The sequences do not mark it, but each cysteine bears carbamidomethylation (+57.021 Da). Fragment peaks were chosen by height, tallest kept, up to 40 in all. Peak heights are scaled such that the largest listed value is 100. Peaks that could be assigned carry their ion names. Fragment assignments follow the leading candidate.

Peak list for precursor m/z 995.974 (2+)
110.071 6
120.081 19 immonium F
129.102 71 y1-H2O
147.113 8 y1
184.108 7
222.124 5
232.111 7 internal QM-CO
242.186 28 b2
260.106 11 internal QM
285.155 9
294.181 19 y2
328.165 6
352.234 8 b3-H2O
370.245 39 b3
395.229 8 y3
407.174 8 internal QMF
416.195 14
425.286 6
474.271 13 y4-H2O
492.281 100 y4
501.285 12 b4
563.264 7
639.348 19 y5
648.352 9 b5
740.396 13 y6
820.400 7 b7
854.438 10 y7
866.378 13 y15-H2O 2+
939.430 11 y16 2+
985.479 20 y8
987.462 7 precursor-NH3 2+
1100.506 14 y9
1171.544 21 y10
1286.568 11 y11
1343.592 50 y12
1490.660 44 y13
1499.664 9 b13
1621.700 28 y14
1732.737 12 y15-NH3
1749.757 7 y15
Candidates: {"LKQMFGN(+0.98)ADMNTFPTFK": "99%"}
Modified residues: deamidation on N7 | Calculated monoisotopic mass: 1989.9329 Da | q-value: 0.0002 | Stretches of unproven order: none

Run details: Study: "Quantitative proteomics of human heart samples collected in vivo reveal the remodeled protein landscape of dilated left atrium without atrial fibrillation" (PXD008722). Sample from Homo sapiens. Digest: trypsin. Instrument and fragmentation method: Q Exactive, HCD.